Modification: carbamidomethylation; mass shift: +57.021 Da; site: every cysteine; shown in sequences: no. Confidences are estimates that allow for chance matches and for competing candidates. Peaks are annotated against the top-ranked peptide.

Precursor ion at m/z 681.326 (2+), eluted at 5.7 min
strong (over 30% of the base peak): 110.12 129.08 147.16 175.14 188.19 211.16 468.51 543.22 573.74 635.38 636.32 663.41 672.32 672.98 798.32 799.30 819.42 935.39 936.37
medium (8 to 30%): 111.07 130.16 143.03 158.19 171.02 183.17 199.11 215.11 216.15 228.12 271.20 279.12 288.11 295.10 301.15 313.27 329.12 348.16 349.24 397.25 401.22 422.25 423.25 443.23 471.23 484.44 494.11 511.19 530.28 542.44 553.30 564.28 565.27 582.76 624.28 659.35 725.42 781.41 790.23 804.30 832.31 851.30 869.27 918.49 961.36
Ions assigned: 175.14 y1, 211.16 b2-NH3, 228.12 b2, 271.20 a3 or y2-NH3, 288.11 y2, 401.22 y3, 530.28 y4, 543.22 b5, 659.35 y5, 672.32 precursor-H2O++, 804.30 a7, 819.42 y6, 832.31 b7, 961.36 b8
Candidate peptides:
1) ARAEDCEELLR 99%
PTMs: only the fixed ones; Molecular formula: C54H92N18O21S; Matched intensity: 27%; Observed mass: 1360.637 Da; Residues the ladder does not order: A1-R2, A3-D5

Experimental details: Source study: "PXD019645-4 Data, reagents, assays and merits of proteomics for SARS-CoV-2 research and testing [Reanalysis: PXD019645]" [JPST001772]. enzyme=trypsin. Analysis was carried out on Orbitrap Fusion Lumos. Fragments were measured at unit resolution, so match them within 0.5 m/z.